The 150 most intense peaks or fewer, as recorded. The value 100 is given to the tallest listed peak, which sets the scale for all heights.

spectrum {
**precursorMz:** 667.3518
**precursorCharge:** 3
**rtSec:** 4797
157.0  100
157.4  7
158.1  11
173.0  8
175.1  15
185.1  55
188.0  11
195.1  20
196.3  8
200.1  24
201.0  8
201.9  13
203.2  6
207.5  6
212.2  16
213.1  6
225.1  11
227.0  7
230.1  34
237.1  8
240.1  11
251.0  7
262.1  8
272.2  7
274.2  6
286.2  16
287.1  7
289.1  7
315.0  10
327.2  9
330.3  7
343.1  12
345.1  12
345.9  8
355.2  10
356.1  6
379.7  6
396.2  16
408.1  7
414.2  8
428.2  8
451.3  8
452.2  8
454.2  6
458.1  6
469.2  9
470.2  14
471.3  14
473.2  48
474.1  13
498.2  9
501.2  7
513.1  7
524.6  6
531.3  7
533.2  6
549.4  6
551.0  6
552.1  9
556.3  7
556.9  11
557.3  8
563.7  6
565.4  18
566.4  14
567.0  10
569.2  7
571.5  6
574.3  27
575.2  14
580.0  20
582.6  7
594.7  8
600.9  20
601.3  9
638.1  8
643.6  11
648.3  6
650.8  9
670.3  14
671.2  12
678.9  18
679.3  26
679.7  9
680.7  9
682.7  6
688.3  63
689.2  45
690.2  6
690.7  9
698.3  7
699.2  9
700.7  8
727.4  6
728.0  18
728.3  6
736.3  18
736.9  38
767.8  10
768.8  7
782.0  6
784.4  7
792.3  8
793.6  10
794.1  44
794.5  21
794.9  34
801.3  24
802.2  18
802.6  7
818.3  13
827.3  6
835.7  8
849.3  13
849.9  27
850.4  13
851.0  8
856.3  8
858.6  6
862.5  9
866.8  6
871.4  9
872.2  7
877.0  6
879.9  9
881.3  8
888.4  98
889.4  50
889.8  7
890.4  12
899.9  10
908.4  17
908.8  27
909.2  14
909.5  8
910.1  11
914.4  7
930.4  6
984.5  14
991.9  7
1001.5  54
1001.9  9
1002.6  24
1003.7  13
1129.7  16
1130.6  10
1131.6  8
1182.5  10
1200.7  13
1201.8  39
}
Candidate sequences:
#1 ALTQDDGVAKLSINTPNSR | secure, 99%
PTMs: none; Elemental formula: C83H142N26O31; Error: +0.1 ppm; From protein: Complement C3 (C3, P01027); Location: 399-417; Precursor neutral mass: 1999.034 Da
Fragment ions: 175.1 -> y1; 262.1 -> y2; 473.2 -> y4; 574.3 -> y5; 688.3 -> y6; 801.3 -> y7; 888.4 -> y8; 1001.5 -> y9; 1129.7 -> y10; 565.4 -> y10++; 1200.7 -> y11; 678.9 -> y13++; 736.9 -> y14++; 794.1 -> y15++; 908.4 -> y17++; 185.1 -> b2; 286.2 -> b3; 414.2 -> b4; 871.4 -> b9; 396.2 -> b4-H2O; 157.0 -> y1-H2O or a2; 474.1 -> y4 isotope; 889.4 -> y8 isotope; 1130.6 -> y10 isotope

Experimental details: Sample species: Mus musculus. The proteins underwent trypsin digestion. Fragment masses are of low resolution, good to about 0.5 m/z.